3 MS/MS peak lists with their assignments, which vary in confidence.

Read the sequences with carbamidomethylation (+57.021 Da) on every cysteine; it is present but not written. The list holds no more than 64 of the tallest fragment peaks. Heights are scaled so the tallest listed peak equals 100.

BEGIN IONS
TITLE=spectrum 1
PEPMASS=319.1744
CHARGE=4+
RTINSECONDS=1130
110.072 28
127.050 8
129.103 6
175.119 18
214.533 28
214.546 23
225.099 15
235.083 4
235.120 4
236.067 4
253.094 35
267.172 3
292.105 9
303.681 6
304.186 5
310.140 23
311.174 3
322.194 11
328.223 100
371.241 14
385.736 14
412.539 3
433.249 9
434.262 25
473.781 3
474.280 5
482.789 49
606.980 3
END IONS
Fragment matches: imm. H (110.072), y1 (175.119), DH-CO internal (225.099), HP internal (235.120), DH internal (253.094), b3-H2O (292.105), PPD internal (310.140), y8^3+ (322.194), y5^2+ (328.223), y3 (371.241), y6^2+ (385.736), y7^2+ (434.262), y8-H2O^2+ (473.781), y8-NH3^2+ (474.280), y8^2+ (482.789)
Peptide: GDHPPDKRPVR
Chance of being right: 99%
Molecular formula: C54H88N20O16
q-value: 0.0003

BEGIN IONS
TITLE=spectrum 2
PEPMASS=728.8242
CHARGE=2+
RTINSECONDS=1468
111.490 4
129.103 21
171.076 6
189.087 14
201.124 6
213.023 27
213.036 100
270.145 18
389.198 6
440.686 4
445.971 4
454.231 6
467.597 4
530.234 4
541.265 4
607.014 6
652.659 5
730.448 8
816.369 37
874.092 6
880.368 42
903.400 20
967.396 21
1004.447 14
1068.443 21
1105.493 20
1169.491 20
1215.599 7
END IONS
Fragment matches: b2-H2O (171.076), b2 (189.087), b3-H2O (270.145), b4 (389.198), y7^2+ (440.686), y7-CH4SO (816.369), y7 (880.368), y8-CH4SO (903.400), y8 (967.396), b10 (1004.447), y9 (1068.443), y10-CH4SO (1105.493), y10 (1169.491)
Peptide: TSVTTSPQSDM(ox)MR
Chance of being right: 50%
Lower-ranked matches: TSVTTSPQSDMM(ox)R, 45%
The doubt is over which residue is modified.

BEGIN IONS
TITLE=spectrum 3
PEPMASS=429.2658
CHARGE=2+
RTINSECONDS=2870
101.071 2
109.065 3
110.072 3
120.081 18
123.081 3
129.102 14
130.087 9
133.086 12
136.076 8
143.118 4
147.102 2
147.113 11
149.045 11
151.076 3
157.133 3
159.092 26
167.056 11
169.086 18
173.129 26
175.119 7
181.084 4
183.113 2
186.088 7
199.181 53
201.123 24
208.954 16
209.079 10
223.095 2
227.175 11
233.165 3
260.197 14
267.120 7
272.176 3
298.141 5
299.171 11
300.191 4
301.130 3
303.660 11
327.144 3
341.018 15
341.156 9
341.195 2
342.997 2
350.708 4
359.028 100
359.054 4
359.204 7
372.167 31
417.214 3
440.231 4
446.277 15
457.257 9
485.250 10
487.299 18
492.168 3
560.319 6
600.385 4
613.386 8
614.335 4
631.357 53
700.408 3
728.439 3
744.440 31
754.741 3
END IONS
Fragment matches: y1-H2O (129.102), y1-NH3 (130.087), y1 (147.113), imm. W (159.092), a2 (199.181), b2 (227.175), y2 (260.197), LAN internal (299.171), ANW internal (372.167), y3 (446.277), LANW internal (485.250), y4 (560.319), y5-NH3 (614.335), y5 (631.357), y6 (744.440)
Peptide: ILANWLK
Chance of being right: 99%
Molecular formula: C42H68N10O9
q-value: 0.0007

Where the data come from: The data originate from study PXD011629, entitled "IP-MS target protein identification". Sample conditions: material: SDS-PAGE gel band of immunoprecipitate; treatment: immunoprecipitation with monoclonal antibody; extract: antibody pull-down, in-gel digest. The proteins had been digested by trypsin. Acquired with HCD fragmentation.